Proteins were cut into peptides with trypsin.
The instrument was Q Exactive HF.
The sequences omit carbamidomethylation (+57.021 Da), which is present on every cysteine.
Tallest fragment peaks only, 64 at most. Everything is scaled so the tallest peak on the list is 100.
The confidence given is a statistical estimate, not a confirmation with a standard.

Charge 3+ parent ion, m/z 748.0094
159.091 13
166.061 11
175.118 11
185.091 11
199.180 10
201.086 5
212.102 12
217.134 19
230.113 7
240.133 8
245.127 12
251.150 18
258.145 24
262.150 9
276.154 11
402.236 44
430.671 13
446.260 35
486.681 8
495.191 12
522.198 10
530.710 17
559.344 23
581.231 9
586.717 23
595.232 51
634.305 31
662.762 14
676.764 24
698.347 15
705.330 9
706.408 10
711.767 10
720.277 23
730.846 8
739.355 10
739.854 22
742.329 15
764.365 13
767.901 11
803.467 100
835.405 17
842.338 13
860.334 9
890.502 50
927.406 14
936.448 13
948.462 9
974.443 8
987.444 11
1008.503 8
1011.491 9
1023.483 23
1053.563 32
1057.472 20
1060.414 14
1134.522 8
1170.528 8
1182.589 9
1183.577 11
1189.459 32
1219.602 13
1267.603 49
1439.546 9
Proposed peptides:
1. KDDDRDDEAEYSPFLGIEK (confidence 50%)
2. KDDDRDDEAEYSPFLGLEK (confidence 50%)
These differ only by I and L, which have the same mass.
Peak assignments, assuming the first:
y7 803.467
b10^2 595.232
y8 890.502
y7^2 402.236
y4 446.260
y9 1053.563
b10 1189.459
b11^2 676.764
y2-H2O 258.145
b12^2 720.277
y5 559.344
b10-NH3^2 586.717
y18^2 1057.472
PF-CO internal 217.134
b9^2 530.710
parent-NH3^3 742.329
b9 1060.414
b7^2 430.671
b14^2 842.338
PF internal 245.127
b8^2 495.191
SP internal 185.091
y2 276.154
b9-NH3^2 522.198
b12-NH3^2 711.767
y6 706.408
b7 860.334
b12 1439.546
y10 1182.589
b8-NH3^2 486.681
EA internal 201.086